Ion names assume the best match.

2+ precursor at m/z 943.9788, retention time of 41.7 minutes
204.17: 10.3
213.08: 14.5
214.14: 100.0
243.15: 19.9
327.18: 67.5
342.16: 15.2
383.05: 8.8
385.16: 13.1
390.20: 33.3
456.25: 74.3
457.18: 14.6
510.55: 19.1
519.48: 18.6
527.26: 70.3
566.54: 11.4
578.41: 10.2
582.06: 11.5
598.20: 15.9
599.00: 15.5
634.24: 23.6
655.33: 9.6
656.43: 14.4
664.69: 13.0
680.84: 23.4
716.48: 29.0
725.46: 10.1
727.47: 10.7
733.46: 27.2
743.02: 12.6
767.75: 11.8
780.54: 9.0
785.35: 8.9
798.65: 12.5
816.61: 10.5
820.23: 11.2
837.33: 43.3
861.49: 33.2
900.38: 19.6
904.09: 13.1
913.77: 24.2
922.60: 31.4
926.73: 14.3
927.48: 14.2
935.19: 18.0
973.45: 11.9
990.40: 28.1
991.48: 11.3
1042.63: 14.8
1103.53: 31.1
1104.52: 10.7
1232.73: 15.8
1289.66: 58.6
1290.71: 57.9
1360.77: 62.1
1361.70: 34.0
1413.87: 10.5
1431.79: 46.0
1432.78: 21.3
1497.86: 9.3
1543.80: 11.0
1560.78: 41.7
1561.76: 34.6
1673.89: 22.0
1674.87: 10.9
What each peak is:
y_2 +GK	204.17
y_3 +W	390.20
y_5 +DE	634.24
y_6 +V	733.46
y_7 +K	861.49
y_8 +E	990.40
y_9 +I	1103.53
y_10 +E	1232.73
y_11 +G	1289.66
y_12 +A	1360.77
y_12++	680.84
y_13 +A	1431.79
y_13++	716.48
y_14 +E	1560.78
y_15 +I	1673.89
y_15++	837.33
b_2 +[Carbamyl]-AV	214.14
b_3 +I	327.18
b_4 +E	456.25
b_5 +A	527.26
b_6 +A	598.20
b_7 +G	655.33
b_14	1497.86
y_8-NH3	973.45
y_14-NH3	1543.80
prec-H2O++	935.19
b_4 isotope	457.18
y_8 isotope	991.48
y_9 isotope	1104.52
y_11 isotope	1290.71
y_12 isotope	1361.70
y_13 isotope	1432.78
y_14 isotope	1561.76
y_15 isotope	1674.87
Assignment: [Carbamyl]-AVIEAAGEIEKVDEWGK
Assignment confidence: 90%
Modifications: carbamylation on the N-terminus
Mass error: +0.5 ppm
Backbone bonds with an ion: 13 of 16
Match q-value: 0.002
Measured neutral mass: 1885.943 Da
Order not shown by the fragments: A1-V2, D13-E14, G16-K17

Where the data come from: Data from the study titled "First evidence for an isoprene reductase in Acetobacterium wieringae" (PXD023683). Experimental condition: organism: enrichment culture (Acetobacterium wieringae and Comamonas sp.); material: cells; medium: H2/bicarbonate minimal medium; treatment: no isoprene; time: 10 days. The protease here was trypsin. These are HCD spectra acquired on Orbitrap Fusion Lumos. MS2 resolution: low (0.5 m/z tolerance).